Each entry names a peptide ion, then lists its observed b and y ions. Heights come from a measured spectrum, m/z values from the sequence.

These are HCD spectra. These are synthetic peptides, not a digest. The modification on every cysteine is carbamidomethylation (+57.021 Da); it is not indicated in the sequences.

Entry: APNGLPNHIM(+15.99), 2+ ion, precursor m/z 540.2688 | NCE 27
1008.4931  163 (y9)
914.4843  711 (b9)
911.4404  3179 (y8)
801.4002  812 (b8)
797.3975  2218 (y7)
740.3760  737 (y6)
627.2919  10000 (y5)
550.2984  86 (b6)
530.2391  243 (y4)
504.7502  7661 (y9²⁺)
457.7458  579 (b9²⁺)
456.2238  103 (y8²⁺)
453.2456  2048 (b5)
416.1962  564 (y3)
401.2037  865 (b8²⁺)
340.1616  937 (b4)
314.1496  211 (y5²⁺)
283.1401  303 (b3)
279.1373  850 (y2)
169.0972  1185 (b2)
166.0532  2012 (y1)

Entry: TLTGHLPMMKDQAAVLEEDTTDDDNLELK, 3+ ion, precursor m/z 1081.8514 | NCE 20
1649.7389  4819 (y14)
1536.6548  5459 (y13)
1492.6786  1685 (b27²⁺)
1428.1573  1757 (b26²⁺)
1424.7025  1730 (b13)
1407.6122  6245 (y12)
1314.5939  1246 (b24²⁺)
1311.1014  6826 (y23²⁺)
1278.5696  3525 (y11)
1199.5669  1110 (b22²⁺)
1163.5426  3328 (y10)
1142.0535  1180 (b21²⁺)
1091.5295  3577 (b20²⁺)
1062.4950  3723 (y9)
1041.0057  4778 (b19²⁺)
983.4922  4053 (b18²⁺)
982.4849  1261 (b9)
961.4473  3369 (y8)
918.9709  7354 (b17²⁺)
854.4496  7798 (b16²⁺)
846.4203  1796 (y7)
797.9077  10000 (b15²⁺)
748.3734  5249 (b14²⁺)
731.3934  1521 (y6)
712.8549  1110 (b13²⁺)
677.3363  1702 (b12²⁺)
623.3511  4976 (b6)
510.2671  1774 (b5)
389.2395  1559 (y3)
260.1969  2585 (y2)
215.1390  1227 (b2)
147.1128  1648 (y1)

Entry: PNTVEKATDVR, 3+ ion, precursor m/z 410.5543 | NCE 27
917.5051  346 (y8)
818.4366  1268 (y7)
689.3940  1025 (y6)
669.3566  201 (b6)
566.8015  3286 (y10²⁺)
561.2991  3635 (y5)
541.2617  726 (b5)
509.7800  2125 (y9²⁺)
490.2620  2627 (y4)
478.7378  1106 (b9²⁺)
459.2562  737 (y8²⁺)
421.2243  107 (b8²⁺)
412.2191  654 (b4)
409.7220  543 (y7²⁺)
389.2143  958 (y3)
370.7005  450 (b7²⁺)
345.2007  618 (y6²⁺)
335.1819  71 (b6²⁺)
313.1506  1035 (b3)
281.1532  206 (y5²⁺)
274.1874  10000 (y2)
245.6346  159 (y4²⁺)
212.1030  1722 (b2)
195.1108  29 (y3²⁺)
175.1190  597 (y1)

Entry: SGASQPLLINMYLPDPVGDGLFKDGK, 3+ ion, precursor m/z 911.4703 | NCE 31
1865.9102  313 (y17)
1620.8268  912 (y15)
1457.7634  1660 (y14)
1344.6794  10000 (y13)
1275.6401  484 (b12)
1247.6266  744 (y12)
1215.6405  257 (y22²⁺)
1207.6249  574 (b23²⁺)
1151.6112  4951 (y21²⁺)
1132.5997  7402 (y11)
1112.5769  1310 (b11)
1103.0848  234 (y20²⁺)
1046.5428  743 (y19²⁺)
1035.5470  637 (y10)
990.0008  1095 (y18²⁺)
981.5364  989 (b10)
936.4785  3418 (y9)
933.4587  884 (y17²⁺)
867.4935  866 (b9)
810.9171  324 (y15²⁺)
764.4301  3142 (y7)
754.4094  1022 (b8)
729.3854  1109 (y14²⁺)
707.4086  286 (y6)
672.8433  4072 (y13²⁺)
641.3253  554 (b7)
624.3170  493 (y12²⁺)
594.3246  1464 (y5)
566.8035  4844 (y11²⁺)
528.2413  184 (b6)
447.2562  948 (y4)
431.1885  2358 (b5)
319.1612  1088 (y3)
303.1299  2837 (b4)
216.0979  6831 (b3)
204.1343  1288 (y2)
147.1128  365 (y1)
145.0608  3220 (b2)

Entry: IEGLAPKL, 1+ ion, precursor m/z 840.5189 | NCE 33
727.4349  705 (y7)
598.3923  668 (y6)
428.2867  2150 (y4)
413.2395  766 (b4)
357.2496  10000 (y3)
300.1554  3669 (b3)
260.1969  1735 (y2)
243.1339  851 (b2)